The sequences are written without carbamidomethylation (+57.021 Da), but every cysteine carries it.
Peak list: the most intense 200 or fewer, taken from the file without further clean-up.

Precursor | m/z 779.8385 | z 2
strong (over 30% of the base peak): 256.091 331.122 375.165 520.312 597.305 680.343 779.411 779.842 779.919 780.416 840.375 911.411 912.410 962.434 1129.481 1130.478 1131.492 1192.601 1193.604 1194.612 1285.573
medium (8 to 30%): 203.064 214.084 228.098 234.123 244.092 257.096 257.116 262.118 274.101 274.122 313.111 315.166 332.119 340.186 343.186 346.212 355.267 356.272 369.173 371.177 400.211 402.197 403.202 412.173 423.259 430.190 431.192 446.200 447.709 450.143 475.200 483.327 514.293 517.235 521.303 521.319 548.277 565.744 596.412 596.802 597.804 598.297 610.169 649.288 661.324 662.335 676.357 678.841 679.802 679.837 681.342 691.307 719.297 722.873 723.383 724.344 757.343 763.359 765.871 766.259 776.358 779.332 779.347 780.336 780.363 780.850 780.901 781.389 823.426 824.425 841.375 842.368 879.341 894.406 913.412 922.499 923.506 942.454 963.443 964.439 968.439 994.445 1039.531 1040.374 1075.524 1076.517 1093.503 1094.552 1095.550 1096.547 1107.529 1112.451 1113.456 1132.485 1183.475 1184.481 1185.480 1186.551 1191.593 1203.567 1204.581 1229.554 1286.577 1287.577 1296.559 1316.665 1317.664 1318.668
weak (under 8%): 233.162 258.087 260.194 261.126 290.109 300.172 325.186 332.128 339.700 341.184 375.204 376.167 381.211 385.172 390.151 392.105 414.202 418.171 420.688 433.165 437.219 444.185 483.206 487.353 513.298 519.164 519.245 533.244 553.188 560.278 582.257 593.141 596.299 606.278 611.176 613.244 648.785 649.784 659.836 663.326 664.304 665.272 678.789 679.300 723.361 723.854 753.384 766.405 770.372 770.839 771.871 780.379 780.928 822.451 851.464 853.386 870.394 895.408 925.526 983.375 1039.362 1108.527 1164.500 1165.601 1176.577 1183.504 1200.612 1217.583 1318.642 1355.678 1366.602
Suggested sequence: DSAGVW[+31.9898]ACCPYLK (probable)
PTMs: dioxidation on W6; Molecular formula: C67H99N17O22S2; Monoisotopic mass: 1557.6592 Da; Explained intensity: 34%; Protein's organism: Mus musculus; Observed mass: 1557.662 Da; Order not fixed by the main ion series: D1-S2, L12-K13
Annotation: 203.064 b2, 256.091 b3-18, 257.096 b3-18 13C, 260.194 y2, 274.101 b3, 313.111 b4-18, 315.166 int(SAGV), 331.122 b4, 332.128 b4 13C, 375.165 int(GVW[+31.9898]), 376.167 int(GVW[+31.9898]) 13C, 392.105 int(ACC), 402.197 a5, 412.173 y6-17(2+), 420.688 y6(2+), 423.259 y3, 430.190 b5, 446.200 int(AGVW[+31.9898]), 450.143 int(W[+31.9898]AC), 520.312 y4, 521.319 y4 13C, 663.326 y5-17, 680.343 y5, 681.342 y5 13C, 691.307 a7, 719.297 b7, 770.839 precursor-18(2+), 840.375 y6, 841.375 y6 13C, 879.341 b8, 911.411 y7, 912.410 y7 13C, 913.412 y7 13C2, 1039.362 b9, 1112.451 y8-17, 1113.456 y8-17 13C, 1129.481 y8, 1130.478 y8 13C, 1285.573 y10, 1286.577 y10 13C, 1287.577 y10 13C2

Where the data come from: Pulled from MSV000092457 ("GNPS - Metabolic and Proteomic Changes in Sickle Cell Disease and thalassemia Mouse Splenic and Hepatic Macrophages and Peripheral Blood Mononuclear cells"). Organism of origin: Mus musculus. The study asks how macrophage metabolism and proteome are reprogrammed in two mouse models of beta-globin disorders: Berkeley sickle cell mice (Berk-ss) and beta-thalassemia mice (Hbbth3/+). Both are compared with background C57BL6/J mice. Spleen macrophages, liver macrophages and peripheral blood mononuclear cells were profiled by metabolomics and proteomics. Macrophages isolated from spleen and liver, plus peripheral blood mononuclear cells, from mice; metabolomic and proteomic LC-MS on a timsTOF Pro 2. For digestion, trypsin was used. These spectra were measured on timsTOF Pro 2.